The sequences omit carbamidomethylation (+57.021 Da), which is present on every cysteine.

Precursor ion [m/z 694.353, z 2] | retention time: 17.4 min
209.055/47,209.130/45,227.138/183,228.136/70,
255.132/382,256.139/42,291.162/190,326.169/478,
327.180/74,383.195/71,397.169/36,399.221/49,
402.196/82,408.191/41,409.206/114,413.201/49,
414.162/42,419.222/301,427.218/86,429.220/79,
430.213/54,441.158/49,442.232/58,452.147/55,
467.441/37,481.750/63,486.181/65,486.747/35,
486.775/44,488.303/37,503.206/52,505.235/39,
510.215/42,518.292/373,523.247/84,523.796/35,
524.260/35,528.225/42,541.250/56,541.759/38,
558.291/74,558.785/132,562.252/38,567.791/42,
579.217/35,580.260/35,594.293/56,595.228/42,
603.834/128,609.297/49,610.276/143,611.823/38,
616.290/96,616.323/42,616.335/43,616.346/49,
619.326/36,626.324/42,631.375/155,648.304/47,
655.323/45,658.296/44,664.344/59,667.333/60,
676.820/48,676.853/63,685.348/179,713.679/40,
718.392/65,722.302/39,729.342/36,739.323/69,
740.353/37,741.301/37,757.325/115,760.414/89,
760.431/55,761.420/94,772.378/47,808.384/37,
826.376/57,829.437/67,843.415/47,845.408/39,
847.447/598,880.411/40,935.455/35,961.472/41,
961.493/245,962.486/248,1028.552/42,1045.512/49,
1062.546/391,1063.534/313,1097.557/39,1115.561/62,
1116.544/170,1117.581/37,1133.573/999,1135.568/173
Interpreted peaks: 291.162 y3, 419.222 y4, 518.292 y5, 631.375 y6, 760.414 y7, 847.447 y8, 961.493 y9, 1062.546 y10, 1133.573 y11, 255.132 b2, 326.169 b3, 427.218 b4, 541.250 b5, 757.325 b7, 1097.557 b10, 402.196 y4-NH3, 829.437 y8-H2O, 1045.512 y10-NH3, 1115.561 y11-H2O, 1116.544 y11-NH3, 558.291 y11-H2O^2+, 558.785 y11-NH3^2+, 409.206 b4-H2O, 523.247 b5-H2O, 610.276 b6-H2O, 739.323 b7-H2O, 227.138 a2, 399.221 a4, 729.342 a7, 685.348 precursor-H2O^2+
Matches:
1. [+26.0157]-EVATNSELVQSGK (confidence 0.90)
Calculated mass: 1386.6991 Da
Cleavages seen: 9 of 12
Measured neutral mass: 1386.691 Da
Stretches of unproven order: E1-V2, S11-K13

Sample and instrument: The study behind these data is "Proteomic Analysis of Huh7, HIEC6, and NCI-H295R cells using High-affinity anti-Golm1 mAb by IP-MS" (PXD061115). Sample organism: Homo sapiens. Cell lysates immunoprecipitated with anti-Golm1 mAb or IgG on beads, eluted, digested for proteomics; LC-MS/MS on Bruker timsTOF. Sample details: strain: HIEC-6; treatment: anti-Golm1 (GP73) antibody pull-down; extract: immunoprecipitation. Protein cleavage by trypsin. The mass spectrometer used for acquisition was Bruker Daltonics timsTOF series.